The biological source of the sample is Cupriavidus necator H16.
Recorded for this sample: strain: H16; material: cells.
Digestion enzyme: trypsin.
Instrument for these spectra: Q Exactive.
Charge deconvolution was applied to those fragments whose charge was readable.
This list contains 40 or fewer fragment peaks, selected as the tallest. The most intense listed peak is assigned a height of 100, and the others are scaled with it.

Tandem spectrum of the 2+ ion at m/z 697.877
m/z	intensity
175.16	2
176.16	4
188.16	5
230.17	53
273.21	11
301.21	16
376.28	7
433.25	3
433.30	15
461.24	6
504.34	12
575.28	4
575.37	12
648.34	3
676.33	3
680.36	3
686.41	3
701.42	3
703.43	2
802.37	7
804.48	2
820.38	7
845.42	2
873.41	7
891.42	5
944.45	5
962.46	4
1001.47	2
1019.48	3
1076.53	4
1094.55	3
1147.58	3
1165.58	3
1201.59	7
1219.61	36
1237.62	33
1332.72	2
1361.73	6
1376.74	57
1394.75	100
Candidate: (tmt)-AC(cam)NTQSAGK(tmt)
ID confidence: fair
Other possibilities: n/a
Precursor neutral mass: 1393.739 Da
Fragment ions:
230.17,whole tag
273.21,a1
301.21,b1
376.28,y1
433.25,a2
433.30,y2
461.24,b2
504.34,y3
575.28,b3
648.34,a4
676.33,b4
701.42,y5-H2O
873.41,b6-H2O
891.42,b6
944.45,b7-H2O
962.46,b7
1001.47,b8-H2O
1019.48,b8
1076.53,y8-H2O
1094.55,y8
1394.75,prec